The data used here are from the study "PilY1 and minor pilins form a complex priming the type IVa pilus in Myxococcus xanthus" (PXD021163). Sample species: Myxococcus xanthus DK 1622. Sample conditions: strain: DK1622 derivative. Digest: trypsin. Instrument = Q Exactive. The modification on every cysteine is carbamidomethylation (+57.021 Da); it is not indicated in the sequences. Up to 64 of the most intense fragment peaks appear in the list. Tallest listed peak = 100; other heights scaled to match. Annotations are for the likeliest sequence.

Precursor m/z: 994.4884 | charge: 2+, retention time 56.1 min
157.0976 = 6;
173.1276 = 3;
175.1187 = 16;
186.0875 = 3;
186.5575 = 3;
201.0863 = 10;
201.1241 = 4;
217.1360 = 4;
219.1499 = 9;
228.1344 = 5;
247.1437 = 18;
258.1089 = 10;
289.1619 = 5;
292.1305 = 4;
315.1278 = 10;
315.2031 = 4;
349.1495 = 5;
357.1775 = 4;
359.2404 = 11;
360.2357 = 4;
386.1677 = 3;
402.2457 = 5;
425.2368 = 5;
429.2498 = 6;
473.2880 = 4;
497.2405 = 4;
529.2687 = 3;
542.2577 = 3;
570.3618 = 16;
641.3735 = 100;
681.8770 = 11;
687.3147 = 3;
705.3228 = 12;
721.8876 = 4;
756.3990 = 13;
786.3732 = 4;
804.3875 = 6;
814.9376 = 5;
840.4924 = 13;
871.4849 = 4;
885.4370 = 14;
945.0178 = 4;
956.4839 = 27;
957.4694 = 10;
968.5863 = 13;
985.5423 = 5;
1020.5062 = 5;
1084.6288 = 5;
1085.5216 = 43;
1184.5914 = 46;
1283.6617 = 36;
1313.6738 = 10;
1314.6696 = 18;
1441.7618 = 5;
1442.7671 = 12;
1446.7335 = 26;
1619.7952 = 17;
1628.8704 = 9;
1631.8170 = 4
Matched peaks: 175.1187 = y1 +R | 289.1619 = y2 +N | 402.2457 = y3 +L | 473.2880 = y4 +A | 641.3735 = y6 +PA | 756.3990 = y7 +D | 885.4370 = y8 +E | 956.4839 = y9 +A | 1085.5216 = y10 +E | 1184.5914 = y11 +V | 1283.6617 = y12 +V | 1446.7335 = y13 +Y | 1631.8170 = y15 +GQ | 157.0976 = b2 +GV | 228.1344 = b3 +A | 357.1775 = b4 +E | 542.2577 = b6 +GQ | 705.3228 = b7 +Y | 804.3875 = b8 +V | 957.4694 = y18-17^2+ | 687.3147 = b7-18 | 786.3732 = b8-18 | 186.0875 = GQ internal | 201.0863 = AE internal | 258.1089 = AEG internal | 292.1305 = QY internal | 315.1278 = EGQ internal | 349.1495 = GQY internal | 386.1677 = AEGQ internal
Suggested sequence: GVAEGQYVVEAEDPAALNR
Probability correct: 99%
Not ruled out: none close
PTMs: none; Calculated mass: 1986.9647 Da; Precursor error: -1.2 ppm; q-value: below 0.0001; Observed mass: 1986.962 Da; Stretches of unproven order: G1-V2, G5-Q6, P14-A15